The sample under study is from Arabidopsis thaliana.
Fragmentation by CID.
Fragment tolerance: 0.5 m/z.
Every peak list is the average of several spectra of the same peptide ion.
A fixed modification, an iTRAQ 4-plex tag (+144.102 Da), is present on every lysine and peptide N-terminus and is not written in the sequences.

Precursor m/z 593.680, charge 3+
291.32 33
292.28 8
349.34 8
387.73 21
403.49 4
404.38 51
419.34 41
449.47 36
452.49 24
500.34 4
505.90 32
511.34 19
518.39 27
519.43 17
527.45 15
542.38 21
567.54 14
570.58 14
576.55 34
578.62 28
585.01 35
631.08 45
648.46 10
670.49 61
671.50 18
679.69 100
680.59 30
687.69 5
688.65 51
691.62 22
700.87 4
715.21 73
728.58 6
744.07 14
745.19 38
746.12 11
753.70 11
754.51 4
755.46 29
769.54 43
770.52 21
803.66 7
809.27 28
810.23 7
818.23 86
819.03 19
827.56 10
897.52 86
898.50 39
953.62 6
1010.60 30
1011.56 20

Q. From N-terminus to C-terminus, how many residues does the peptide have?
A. Residue count: 14.

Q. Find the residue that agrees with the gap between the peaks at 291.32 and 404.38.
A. That is a gap of 113.06, so it matches leucine or isoleucine (L/I) (residue mass 113.08).

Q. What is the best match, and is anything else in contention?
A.
- GPVIDEAALVEHLK (almost certain)

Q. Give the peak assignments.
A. 291.32 = y1, 404.38 = y2, 449.47 = b8^2, 505.90 = b9^2, 511.34 = b4, 670.49 = y4, 671.50 = y4+i, 688.65 = b12^2, 691.62 = y11^2, 745.19 = b13^2, 755.46 = b6, 769.54 = y5, 770.52 = y5+i, 897.52 = b8, 898.50 = b8+i, 953.62 = y7, 1010.60 = b9, 1011.56 = b9+i

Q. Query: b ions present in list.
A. b4, b6, b8, b9, b12 and b13.

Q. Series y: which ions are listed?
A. y1, y2, y4, y5, y7 and y11.